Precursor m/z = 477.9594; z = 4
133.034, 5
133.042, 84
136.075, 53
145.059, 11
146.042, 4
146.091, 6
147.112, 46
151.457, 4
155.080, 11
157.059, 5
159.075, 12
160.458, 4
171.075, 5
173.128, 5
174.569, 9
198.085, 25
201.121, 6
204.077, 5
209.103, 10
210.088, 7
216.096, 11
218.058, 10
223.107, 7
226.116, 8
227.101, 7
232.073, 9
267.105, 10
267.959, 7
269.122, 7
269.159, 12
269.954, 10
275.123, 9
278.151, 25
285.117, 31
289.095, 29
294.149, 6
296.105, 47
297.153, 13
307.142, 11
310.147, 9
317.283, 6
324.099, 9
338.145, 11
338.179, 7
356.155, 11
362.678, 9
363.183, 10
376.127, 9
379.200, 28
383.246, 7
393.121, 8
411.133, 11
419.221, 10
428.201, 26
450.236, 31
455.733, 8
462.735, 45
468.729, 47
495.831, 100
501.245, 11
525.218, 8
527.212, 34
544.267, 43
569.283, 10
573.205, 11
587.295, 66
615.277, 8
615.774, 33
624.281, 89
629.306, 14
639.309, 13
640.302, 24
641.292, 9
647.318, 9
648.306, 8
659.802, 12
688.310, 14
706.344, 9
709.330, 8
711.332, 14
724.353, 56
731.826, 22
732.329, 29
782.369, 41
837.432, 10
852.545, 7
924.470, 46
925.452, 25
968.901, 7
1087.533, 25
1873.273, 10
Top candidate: AGC[+57.0215]SASGAC[+57.0215]YSLHHATMK
Match probability: 0.99
Other possibilities: none
Elemental formula: C77H121N25O26S3
Theoretical neutral mass: 1907.8077 Da
Precursor mass error: +0.4 ppm
Share of listed intensity explained: 63%
Bond coverage: 15 of 17
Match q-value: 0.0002
Peak assignments: y10^2+ = 624.281, immonium C(cam) = 133.042, y5 = 587.295, y6 = 724.353, immonium Y = 136.075, int. C[+57.0215]Y-CO = 296.105, y8 = 924.470, y1 = 147.112, y8^2+ = 462.735, y9^2+ = 544.267, y10-NH3^2+ = 615.774, y4 = 450.236, b3 = 289.095, y13^2+ M+1 = 732.329, y3 = 379.200, y9 = 1087.533, int. ASG-H2O = 198.085, y2 = 278.151, y13^2+ = 731.826, y12^2+ = 688.310, y11^2+ = 659.802, int. SA = 159.075, b7-H2O = 573.205, int. YSLH = 501.245, int. SG = 145.059, int. ASG = 216.096, int. C[+57.0215]YS = 411.133, y5-H2O = 569.283, int. HA = 209.103, y7^2+ = 419.221, int. GC[+57.0215] = 218.058, y9^3+ = 363.183, y7 = 837.432, int. C[+57.0215]Y = 324.099, y6-H2O = 706.344, int. AC[+57.0215] = 232.073, int. HAT = 310.147, int. HH = 275.123, b4 = 376.127, y6^2+ = 362.678, int. C[+57.0215]YS-H2O = 393.121, y10-H2O^2+ = 615.277, int. SLH = 338.179, y5^2+ = 294.149, int. SL = 201.121, int. AC[+57.0215]-CO = 204.077, int. SL-CO = 173.128

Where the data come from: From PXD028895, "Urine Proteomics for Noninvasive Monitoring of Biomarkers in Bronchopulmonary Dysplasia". The sample derives from Homo sapiens. Experimental condition: material: urine; time: within 72 hours of birth; extract: MStern Blotting tryptic digest. The sample was digested using trypsin. Instrument: Q Exactive; fragmentation: HCD.